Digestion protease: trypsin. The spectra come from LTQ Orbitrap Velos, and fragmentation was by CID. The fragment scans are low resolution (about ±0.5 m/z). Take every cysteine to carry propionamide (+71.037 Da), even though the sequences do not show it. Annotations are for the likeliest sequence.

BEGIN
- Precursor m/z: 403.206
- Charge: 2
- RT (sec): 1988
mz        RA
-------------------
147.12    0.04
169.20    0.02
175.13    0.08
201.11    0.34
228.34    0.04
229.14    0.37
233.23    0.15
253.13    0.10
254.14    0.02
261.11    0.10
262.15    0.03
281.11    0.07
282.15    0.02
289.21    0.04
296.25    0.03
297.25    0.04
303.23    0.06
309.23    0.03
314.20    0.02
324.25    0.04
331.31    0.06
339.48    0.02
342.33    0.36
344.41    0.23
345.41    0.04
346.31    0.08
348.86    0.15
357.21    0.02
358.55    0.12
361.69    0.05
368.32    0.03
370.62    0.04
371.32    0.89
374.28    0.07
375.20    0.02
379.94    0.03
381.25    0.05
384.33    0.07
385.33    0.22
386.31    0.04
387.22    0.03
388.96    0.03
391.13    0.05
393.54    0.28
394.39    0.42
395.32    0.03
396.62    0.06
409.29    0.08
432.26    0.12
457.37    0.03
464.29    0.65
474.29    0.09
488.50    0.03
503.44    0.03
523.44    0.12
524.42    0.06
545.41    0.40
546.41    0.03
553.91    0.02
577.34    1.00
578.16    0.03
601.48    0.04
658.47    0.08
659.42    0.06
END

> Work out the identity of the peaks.
175.13 y1 +R
262.15 y2 +S
464.29 y4 +DS
577.34 y5 +I
229.14 b2 +DL
342.33 b3 +I
457.37 b4 +D
324.25 b3-18
201.11 a2
314.20 a3
394.39 precursor-18^2
578.16 y5 iso1

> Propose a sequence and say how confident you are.
DLIDSSR, very strong, 99%

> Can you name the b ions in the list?
b2, b3 and b4.